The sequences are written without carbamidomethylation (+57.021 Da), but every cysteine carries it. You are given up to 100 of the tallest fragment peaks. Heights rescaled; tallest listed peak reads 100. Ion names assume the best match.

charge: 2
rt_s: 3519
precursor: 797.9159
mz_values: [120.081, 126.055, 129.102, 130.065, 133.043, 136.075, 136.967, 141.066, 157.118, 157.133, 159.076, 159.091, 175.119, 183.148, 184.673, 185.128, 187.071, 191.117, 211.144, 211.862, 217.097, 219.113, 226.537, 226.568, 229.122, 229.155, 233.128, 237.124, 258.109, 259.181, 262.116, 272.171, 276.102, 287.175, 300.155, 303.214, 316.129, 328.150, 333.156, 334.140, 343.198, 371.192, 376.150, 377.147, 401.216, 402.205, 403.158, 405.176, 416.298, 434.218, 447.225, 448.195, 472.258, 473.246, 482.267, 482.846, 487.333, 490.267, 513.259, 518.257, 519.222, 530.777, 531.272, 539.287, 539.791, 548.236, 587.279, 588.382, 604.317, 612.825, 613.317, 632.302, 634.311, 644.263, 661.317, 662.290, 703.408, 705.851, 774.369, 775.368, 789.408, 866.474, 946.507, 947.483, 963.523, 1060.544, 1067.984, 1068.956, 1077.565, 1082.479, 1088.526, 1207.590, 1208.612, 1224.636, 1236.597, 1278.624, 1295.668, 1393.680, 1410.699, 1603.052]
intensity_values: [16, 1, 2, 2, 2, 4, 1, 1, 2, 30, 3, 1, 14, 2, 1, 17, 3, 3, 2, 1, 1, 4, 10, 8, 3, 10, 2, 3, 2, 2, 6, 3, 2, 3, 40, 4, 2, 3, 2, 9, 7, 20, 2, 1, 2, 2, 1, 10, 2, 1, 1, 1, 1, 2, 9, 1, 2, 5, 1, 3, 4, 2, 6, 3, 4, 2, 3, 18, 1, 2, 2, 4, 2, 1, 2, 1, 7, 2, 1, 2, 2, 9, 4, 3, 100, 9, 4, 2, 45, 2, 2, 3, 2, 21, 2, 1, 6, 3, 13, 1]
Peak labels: 120.081 [imm F] | 136.075 [imm Y] | 157.133 [a2] | 159.076 [int(DA-CO)] | 175.119 [y1] | 185.128 [b2] | 187.071 [int(DA)] | 191.117 [int(AF-CO)] | 219.113 [int(AF)] | 262.116 [int(FN)] | 300.155 [b3] | 303.214 [y2] | 333.156 [int(AFN)] | 334.140 [int(DAF)] | 343.198 [a4] | 371.192 [b4] | 376.150 [int(PYD)] | 416.298 [y3] | 447.225 [int(IDAF)] | 482.267 [y8++] | 487.333 [y4] | 490.267 [a5] | 518.257 [b5] | 530.777 [y9-NH3++] | 539.287 [y9++] | 539.791 [y9++ 13C] | 548.236 [int(PYDTA)] | 588.382 [y5] | 612.825 [y10++] | 632.302 [b6] | 661.317 [int(PYDTAI)] | 703.408 [y6] | 705.851 [y12++] | 789.408 [prec-NH3++] | 866.474 [y7] | 963.523 [y8] | 1060.544 [y9-NH3] | 1077.565 [y9] | 1224.636 [y10] | 1295.668 [y11] | 1393.680 [y12-NH3] | 1410.699 [y12]
Candidate sequences: {"AIDAFNPYDTAIKR": 0.99}
Mods: none | Chemical formula: C72H111N19O22 | Precursor mass error: +1.3 ppm | Intensity explained: 76% | From protein: Amidohydrolase (CBS1_09760, A0ABX5QU55) | Location: 90-103 | Taxon: Fervidobacterium changbaicum | Precursor neutral mass: 1593.817 Da

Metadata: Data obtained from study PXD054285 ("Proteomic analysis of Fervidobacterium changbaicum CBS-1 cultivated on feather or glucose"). This one is from Fervidobacterium changbaicum. The sample: strain: CBS-1; genome: CP026721. Digested with trypsin. Source instrument: Orbitrap Exploris 480.